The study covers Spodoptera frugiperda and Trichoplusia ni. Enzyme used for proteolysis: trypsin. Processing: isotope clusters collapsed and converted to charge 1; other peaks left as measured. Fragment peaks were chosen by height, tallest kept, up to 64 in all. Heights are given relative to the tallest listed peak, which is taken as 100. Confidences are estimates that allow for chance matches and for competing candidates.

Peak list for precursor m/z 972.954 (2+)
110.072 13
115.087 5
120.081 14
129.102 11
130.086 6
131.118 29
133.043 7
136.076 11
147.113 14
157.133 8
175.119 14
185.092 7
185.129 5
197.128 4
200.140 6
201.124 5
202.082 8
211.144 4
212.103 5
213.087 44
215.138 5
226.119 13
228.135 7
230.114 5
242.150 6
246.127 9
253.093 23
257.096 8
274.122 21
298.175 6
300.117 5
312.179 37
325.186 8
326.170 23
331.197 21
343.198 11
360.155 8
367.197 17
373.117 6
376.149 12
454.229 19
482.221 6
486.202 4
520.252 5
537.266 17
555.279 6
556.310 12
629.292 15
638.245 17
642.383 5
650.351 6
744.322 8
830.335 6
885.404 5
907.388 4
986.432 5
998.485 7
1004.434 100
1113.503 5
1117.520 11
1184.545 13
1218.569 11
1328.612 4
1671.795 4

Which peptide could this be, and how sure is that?
LC(cam)PDLQTIPYDFDGYK, very likely, 90%

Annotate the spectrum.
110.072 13 ?
115.087 5 ?
120.081 14 Imm-F
129.102 11 y1-18
130.086 6 y1-17
131.118 29 ?
133.043 7 Imm-C(cam)
136.076 11 Imm-Y
147.113 14 y1
157.133 8 ?
175.119 14 ?
185.092 7 ?
185.129 5 ?
197.128 4 ?
200.140 6 ?
201.124 5 ?
202.082 8 ?
211.144 4 ?
212.103 5 ?
213.087 44 ?
215.138 5 ?
226.119 13 ?
228.135 7 ?
230.114 5 ?
242.150 6 ?
246.127 9 a2
253.093 23 ?
257.096 8 ?
274.122 21 b2
298.175 6 ?
300.117 5 ?
312.179 37 ?
325.186 8 int(LQT-18)
326.170 23 int(PDL)
331.197 21 ?
343.198 11 int(LQT)
360.155 8 ?
367.197 17 y3
373.117 6 int(C(cam)PD)
376.149 12 int(PYD)
454.229 19 int(PDLQ)
482.221 6 y4
486.202 4 b4
520.252 5 ?
537.266 17 ?
555.279 6 int(PDLQT)
556.310 12 ?
629.292 15 y5
638.245 17 int(PYDFD)
642.383 5 ?
650.351 6 ?
744.322 8 y6
830.335 6 ?
885.404 5 ?
907.388 4 y7
986.432 5 y8-18
998.485 7 ?
1004.434 100 y8
1113.503 5 ?
1117.520 11 y9
1184.545 13 ?
1218.569 11 y10
1328.612 4 y11-18
1671.795 4 y14